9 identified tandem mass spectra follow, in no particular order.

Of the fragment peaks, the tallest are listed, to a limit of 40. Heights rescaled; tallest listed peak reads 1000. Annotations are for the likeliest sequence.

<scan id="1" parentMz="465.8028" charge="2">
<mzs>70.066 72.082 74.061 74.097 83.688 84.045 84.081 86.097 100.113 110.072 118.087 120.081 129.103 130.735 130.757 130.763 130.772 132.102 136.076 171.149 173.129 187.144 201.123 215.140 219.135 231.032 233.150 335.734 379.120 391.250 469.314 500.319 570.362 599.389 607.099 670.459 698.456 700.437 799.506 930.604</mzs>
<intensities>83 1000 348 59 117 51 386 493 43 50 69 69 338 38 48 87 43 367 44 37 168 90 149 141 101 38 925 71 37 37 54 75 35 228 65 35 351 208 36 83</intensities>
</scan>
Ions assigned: y1 at 132.102, y2 at 233.150, b5 at 500.319, b6 at 599.389, b7 at 698.456, b8 at 799.506, y2-H2O at 215.140, b8-H2O²⁺ at 391.250, a7 at 670.459, precursor at 930.604, internal VT-CO at 173.129, internal VT at 201.123, V immonium at 72.082, T immonium at 74.061, K-NH3 immonium at 84.081, L/I immonium at 86.097
Potential peptides:
* KTKAAVVTL, 0.95
Precursor error: +0.1 ppm; Explained intensity: 72%; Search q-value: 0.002; Order taken from the database: K1-A5

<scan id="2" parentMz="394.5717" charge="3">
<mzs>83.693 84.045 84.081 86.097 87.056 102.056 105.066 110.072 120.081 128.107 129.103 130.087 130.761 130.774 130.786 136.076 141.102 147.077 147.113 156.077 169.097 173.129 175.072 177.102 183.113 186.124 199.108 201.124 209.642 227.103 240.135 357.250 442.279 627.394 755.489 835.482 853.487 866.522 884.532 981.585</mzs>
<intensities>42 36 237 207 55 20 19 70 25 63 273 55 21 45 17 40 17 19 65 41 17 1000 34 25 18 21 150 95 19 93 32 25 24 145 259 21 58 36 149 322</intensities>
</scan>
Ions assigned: y1 at 147.113, y3 at 357.250, y5 at 627.394, y6 at 755.489, y7 at 884.532, y8 at 981.585, b2 at 201.124, y1-H2O at 129.103, y1-NH3 at 130.087, y7-H2O at 866.522, b2-H2O at 183.113, a2 at 173.129, internal PE-CO at 199.108, internal PE at 227.103, E-H2O immonium at 84.045, K-NH3 immonium at 84.081, L/I immonium at 86.097, N immonium at 87.056, E immonium at 102.056
Potential peptides:
* SIPEKNRPLK, 0.99
Precursor error: +0.4 ppm; Explained intensity: 83%; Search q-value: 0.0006; Order taken from the database: S1-I2, N6-R7, P8-L9

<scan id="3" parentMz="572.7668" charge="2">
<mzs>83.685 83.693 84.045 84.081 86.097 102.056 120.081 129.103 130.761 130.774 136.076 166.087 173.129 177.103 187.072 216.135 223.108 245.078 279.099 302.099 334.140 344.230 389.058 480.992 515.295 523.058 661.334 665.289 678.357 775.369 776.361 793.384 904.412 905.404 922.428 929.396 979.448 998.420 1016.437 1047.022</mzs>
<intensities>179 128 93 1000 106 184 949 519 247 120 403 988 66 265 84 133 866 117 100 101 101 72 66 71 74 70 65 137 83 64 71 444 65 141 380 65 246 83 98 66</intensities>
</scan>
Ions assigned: y1 at 166.087, y2 at 223.108, y8 at 929.396, y9 at 1016.437, b2 at 216.135, b3 at 344.230, b5 at 515.295, b6 at 678.357, b7 at 793.384, b8 at 922.428, b9 at 979.448, y3-H2O at 334.140, y9-H2O at 998.420, b6-NH3 at 661.334, b7-H2O at 775.369, b7-NH3 at 776.361, b8-H2O at 904.412, b8-NH3 at 905.404, internal EG at 187.072, internal DE at 245.078, internal YD at 279.099, internal DEG at 302.099, E-H2O immonium at 84.045, K-NH3 immonium at 84.081, E immonium at 102.056, F immonium at 120.081, Y immonium at 136.076
Potential peptides:
* KSKGNYDEGF, 0.99
Precursor error: -0.5 ppm; Explained intensity: 78%; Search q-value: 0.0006; Order taken from the database: G4-N5

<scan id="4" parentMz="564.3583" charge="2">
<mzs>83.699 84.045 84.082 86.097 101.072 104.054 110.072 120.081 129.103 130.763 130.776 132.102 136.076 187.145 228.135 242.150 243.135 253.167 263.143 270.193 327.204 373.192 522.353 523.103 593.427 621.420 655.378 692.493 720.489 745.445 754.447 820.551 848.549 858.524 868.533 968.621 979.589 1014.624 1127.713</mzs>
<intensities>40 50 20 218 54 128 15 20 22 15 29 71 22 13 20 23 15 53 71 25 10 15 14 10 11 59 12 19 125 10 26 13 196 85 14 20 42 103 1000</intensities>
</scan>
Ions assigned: y1 at 132.102, y2 at 263.143, y6 at 745.445, y7 at 858.524, y8 at 1014.624, b2 at 270.193, y3-H2O at 373.192, b2-NH3 at 253.167, b4-NH3 at 522.353, b5-NH3 at 621.420, b6-NH3 at 720.489, b7-NH3 at 848.549, b8-NH3 at 979.589, precursor at 1127.713, internal VQ at 228.135, internal VVQ at 327.204, Q-NH3 immonium at 84.045, L/I immonium at 86.097, Q immonium at 101.072, M immonium at 104.054
Potential peptides:
* IRIRVVQML, 0.99
Precursor error: +1.0 ppm; Explained intensity: 87%; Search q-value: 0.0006; Order taken from the database: R4-Q7

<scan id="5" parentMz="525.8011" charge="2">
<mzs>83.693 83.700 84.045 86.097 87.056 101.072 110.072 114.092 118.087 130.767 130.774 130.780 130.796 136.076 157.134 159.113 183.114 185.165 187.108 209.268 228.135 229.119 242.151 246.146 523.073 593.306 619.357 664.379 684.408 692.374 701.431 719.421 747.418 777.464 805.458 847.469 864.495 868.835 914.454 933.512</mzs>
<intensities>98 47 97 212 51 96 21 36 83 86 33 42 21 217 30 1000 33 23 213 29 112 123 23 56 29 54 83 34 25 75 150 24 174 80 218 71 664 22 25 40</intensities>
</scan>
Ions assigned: y1 at 118.087, y2 at 246.146, y6 at 701.431, y7 at 864.495, b2 at 187.108, b5 at 593.306, b6 at 692.374, b7 at 805.458, b8 at 933.512, y2-H2O at 228.135, y2-NH3 at 229.119, y6-NH3 at 684.408, y7-NH3 at 847.469, a2 at 159.113, a6 at 664.379, a7 at 777.464, internal IQ at 242.151, Q-NH3 immonium at 84.045, L/I immonium at 86.097, Q immonium at 101.072, Y immonium at 136.076
Potential peptides:
* SVYSRVIQV, 0.99
Precursor error: +0.7 ppm; Explained intensity: 80%; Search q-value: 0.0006; Order taken from the database: S1-V2, S4-R5

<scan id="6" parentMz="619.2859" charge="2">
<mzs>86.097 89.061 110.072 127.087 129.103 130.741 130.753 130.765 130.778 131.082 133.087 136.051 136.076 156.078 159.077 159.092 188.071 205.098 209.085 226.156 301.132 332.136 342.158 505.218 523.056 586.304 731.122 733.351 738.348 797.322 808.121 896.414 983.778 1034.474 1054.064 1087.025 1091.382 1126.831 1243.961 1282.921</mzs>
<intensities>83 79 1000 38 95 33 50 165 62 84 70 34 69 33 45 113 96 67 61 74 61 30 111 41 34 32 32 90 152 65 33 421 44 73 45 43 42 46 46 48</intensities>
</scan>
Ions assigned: y1 at 205.098, y2 at 342.158, y3 at 505.218, y5 at 797.322, b2 at 159.077, b7 at 733.351, b8 at 896.414, b6-H2O at 586.304, a2 at 131.082, internal PK at 226.156, internal YH at 301.132, H immonium at 110.072, Y immonium at 136.076, W immonium at 159.092
Potential peptides:
* SAGPKYEYHW, 0.99
Precursor error: +0.7 ppm; Explained intensity: 59%; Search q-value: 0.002; Order taken from the database: S1-A2, G3-K5, Y6-E7

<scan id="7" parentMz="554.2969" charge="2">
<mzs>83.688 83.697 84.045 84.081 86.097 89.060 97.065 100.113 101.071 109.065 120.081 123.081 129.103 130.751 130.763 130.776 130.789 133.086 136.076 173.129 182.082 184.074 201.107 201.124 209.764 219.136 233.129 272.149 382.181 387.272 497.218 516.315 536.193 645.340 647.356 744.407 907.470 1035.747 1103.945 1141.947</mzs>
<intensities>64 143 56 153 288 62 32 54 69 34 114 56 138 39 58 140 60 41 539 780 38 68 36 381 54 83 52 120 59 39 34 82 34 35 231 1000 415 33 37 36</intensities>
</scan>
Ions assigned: y3 at 387.272, y4 at 516.315, y5 at 647.356, y6 at 744.407, y7 at 907.470, b2 at 201.124, a2 at 173.129, E-H2O immonium at 84.045, L/I immonium at 86.097, Y immonium at 136.076
Potential peptides:
* TVYPMERLV, 0.99
Precursor error: -0.2 ppm; Explained intensity: 66%; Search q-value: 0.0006; Order taken from the database: T1-V2, R7-V9

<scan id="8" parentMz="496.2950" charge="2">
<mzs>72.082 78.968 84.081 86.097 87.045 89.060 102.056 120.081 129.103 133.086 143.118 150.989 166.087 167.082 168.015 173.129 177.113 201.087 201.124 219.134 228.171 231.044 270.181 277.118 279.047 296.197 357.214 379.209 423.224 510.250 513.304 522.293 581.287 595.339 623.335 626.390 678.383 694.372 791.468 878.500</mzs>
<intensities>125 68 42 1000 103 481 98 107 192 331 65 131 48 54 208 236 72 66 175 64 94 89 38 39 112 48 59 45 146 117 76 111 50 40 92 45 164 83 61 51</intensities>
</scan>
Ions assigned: y1 at 166.087, y3 at 423.224, y4 at 522.293, y6 at 678.383, y7 at 791.468, y8 at 878.500, b2 at 201.124, y2-H2O at 277.118, b3-H2O at 296.197, a2 at 173.129, internal VK at 228.171, internal LGV at 270.181, internal VKE at 357.214, V immonium at 72.082, K-NH3 immonium at 84.081, L/I immonium at 86.097, E immonium at 102.056, F immonium at 120.081
Potential peptides:
* LSLGVVKEF, 0.99
Precursor error: +0.5 ppm; Explained intensity: 51%; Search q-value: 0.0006; Order taken from the database: G4-V5, K7-E8

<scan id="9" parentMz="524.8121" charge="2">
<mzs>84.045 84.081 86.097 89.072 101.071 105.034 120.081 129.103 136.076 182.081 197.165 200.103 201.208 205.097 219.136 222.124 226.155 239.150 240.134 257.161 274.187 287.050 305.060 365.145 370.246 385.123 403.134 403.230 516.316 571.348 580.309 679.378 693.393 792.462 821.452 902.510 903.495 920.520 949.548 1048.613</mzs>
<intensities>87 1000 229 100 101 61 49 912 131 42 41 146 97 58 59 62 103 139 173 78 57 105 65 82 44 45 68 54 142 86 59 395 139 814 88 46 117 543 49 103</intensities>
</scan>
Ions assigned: y2 at 274.187, y3 at 403.230, y4 at 516.316, y5 at 679.378, y6 at 792.462, y7 at 920.520, b2 at 257.161, b3 at 370.246, y7-H2O at 902.510, y7-NH3 at 903.495, b2-H2O at 239.150, b2-NH3 at 240.134, precursor at 1048.613, E-H2O immonium at 84.045, K-NH3 immonium at 84.081, L/I immonium at 86.097, Q immonium at 101.071, Y immonium at 136.076
Potential peptides:
* KQLYLERV, 0.99
Precursor error: +1.9 ppm; Explained intensity: 63%; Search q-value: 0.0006; Order taken from the database: R7-V8

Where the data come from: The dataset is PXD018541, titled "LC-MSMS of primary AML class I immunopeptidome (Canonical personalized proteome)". The sample is from Homo sapiens. The study sought tumor-specific antigens for an anti-leukemia vaccine by deep profiling of MHC class I-presented peptides from primary acute myeloid leukemia samples of 19 patients. Immunopeptidomes were searched against personalized canonical proteomes derived from each patient's RNA sequencing. One patient sample was expanded as a xenograft tumor in immunodeficient mice. No enzymatic digestion preceded the measurement of these peptides. The mass spectrometer was Q Exactive HF.